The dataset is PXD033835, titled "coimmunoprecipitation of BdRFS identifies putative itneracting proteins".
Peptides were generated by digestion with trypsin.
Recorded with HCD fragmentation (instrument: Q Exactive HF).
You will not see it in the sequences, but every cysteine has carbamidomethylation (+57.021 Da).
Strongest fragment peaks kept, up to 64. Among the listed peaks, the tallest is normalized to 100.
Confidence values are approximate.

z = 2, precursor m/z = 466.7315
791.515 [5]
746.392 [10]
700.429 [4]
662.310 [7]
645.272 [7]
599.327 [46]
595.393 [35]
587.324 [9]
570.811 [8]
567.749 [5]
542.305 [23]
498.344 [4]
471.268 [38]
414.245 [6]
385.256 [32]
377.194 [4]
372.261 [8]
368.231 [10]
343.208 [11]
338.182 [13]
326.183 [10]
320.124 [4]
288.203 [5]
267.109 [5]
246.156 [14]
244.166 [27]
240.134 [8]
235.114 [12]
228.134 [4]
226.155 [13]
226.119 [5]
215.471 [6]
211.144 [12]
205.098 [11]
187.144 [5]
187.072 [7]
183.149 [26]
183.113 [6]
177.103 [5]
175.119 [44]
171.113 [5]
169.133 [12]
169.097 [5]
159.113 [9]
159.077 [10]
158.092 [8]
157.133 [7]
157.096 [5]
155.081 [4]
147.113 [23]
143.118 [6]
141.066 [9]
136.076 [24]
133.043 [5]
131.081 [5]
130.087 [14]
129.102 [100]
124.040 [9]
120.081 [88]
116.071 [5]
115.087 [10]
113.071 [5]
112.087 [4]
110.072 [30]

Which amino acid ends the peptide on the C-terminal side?
That is arginine (R).

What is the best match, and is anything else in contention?
ADFGAGAPAR (prob. 99%)

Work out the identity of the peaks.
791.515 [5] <?>
746.392 [10] <y8>
700.429 [4] <?>
662.310 [7] <?>
645.272 [7] <?>
599.327 [46] <y7>
595.393 [35] <?>
587.324 [9] <?>
570.811 [8] <?>
567.749 [5] <?>
542.305 [23] <y6>
498.344 [4] <?>
471.268 [38] <y5>
414.245 [6] <y4>
385.256 [32] <?>
377.194 [4] <?>
372.261 [8] <?>
368.231 [10] <?>
343.208 [11] <y3>
338.182 [13] <?>
326.183 [10] <y3-NH3>
320.124 [4] <DFG internal>
288.203 [5] <?>
267.109 [5] <?>
246.156 [14] <y2>
244.166 [27] <?>
240.134 [8] <APA internal>
235.114 [12] <?>
228.134 [4] <?>
226.155 [13] <?>
226.119 [5] <GAP internal>
215.471 [6] <?>
211.144 [12] <?>
205.098 [11] <?>
187.144 [5] <?>
187.072 [7] <b2>
183.149 [26] <?>
183.113 [6] <?>
177.103 [5] <?>
175.119 [44] <y1>
171.113 [5] <?>
169.133 [12] <?>
169.097 [5] <?>
159.113 [9] <?>
159.077 [10] <a2>
158.092 [8] <y1-NH3>
157.133 [7] <?>
157.096 [5] <?>
155.081 [4] <?>
147.113 [23] <?>
143.118 [6] <?>
141.066 [9] <?>
136.076 [24] <?>
133.043 [5] <?>
131.081 [5] <?>
130.087 [14] <?>
129.102 [100] <?>
124.040 [9] <?>
120.081 [88] <imm. F>
116.071 [5] <?>
115.087 [10] <?>
113.071 [5] <?>
112.087 [4] <imm. R-NH3>
110.072 [30] <?>

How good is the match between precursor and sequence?
Taking 466.7329 as the calculated m/z, the error equals -2.9 ppm.

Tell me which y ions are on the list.
y1, y2, y3, y4, y5, y6, y7 and y8.